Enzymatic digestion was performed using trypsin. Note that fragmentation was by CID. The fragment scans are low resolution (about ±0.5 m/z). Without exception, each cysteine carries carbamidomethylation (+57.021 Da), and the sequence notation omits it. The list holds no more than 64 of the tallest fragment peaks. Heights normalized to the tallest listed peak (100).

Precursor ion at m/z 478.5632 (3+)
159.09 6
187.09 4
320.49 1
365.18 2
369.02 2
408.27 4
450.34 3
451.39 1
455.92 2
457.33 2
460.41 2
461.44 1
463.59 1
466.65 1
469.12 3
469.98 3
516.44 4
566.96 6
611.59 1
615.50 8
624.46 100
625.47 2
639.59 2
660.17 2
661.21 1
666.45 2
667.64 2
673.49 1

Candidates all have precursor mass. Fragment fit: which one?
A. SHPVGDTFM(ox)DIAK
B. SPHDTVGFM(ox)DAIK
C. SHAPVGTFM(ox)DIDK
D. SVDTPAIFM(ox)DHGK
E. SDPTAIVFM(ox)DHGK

D
Matches among the b and y ions: 1 for A, 2 for B, 1 for C, 7 for D and 3 for E.

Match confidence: almost certain
Fragment annotation: a2 at 159.09, y9²⁺ at 516.44, y10²⁺ at 566.96, y11²⁺ at 624.46